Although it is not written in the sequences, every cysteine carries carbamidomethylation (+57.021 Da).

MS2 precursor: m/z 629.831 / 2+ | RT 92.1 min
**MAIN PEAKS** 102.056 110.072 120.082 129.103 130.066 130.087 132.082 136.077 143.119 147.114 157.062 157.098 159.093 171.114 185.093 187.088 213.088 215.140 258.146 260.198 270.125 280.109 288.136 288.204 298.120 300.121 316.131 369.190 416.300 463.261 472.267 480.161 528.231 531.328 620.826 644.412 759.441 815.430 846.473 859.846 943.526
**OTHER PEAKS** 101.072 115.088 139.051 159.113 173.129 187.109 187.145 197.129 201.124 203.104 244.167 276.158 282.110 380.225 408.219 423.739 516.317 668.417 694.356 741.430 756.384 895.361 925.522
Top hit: EWPSN[+0.9840]LDLRK
ID confidence: 0.99
Formula: C56H87N15O18 | Calculated monoisotopic mass: 1257.6354 Da | From protein: Carbamoyl-phosphate synthase [ammonia], mitochondrial (CPS1, P31327) | Organism: Homo sapiens | Observed mass: 1257.647 Da | Order not shown by the fragments: E1-W2, L8-R9
Identified fragments: {"a1": 102.056, "y1-H2O": 129.103, "y1-NH3": 130.087, "y1": 147.114, "int PS-CO": 157.098, "Imm-W": 159.093, "int PS": 185.093, "int PSN[+0.9840]-H2O": 282.110, "a2": 288.136, "b2-H2O": 298.120, "int PSN[+0.9840]": 300.121, "b2": 316.131, "y6^2": 380.225, "y3": 416.300, "y7^2": 423.739, "y8-H2O^2": 463.261, "y8^2": 472.267, "int PSN[+0.9840]LD": 528.231, "y4": 531.328, "precursor-H2O^2": 620.826, "y5": 644.412, "y6-H2O": 741.430, "y6": 759.441, "y7": 846.473, "y8-H2O": 925.522, "y8": 943.526}

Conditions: Organism(s): Homo sapiens. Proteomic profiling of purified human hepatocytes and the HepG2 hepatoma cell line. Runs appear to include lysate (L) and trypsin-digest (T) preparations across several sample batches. Sample conditions: method: Q Exactive, LC-MS/MS. The digestion used trypsin. How were the ions fragmented? By HCD.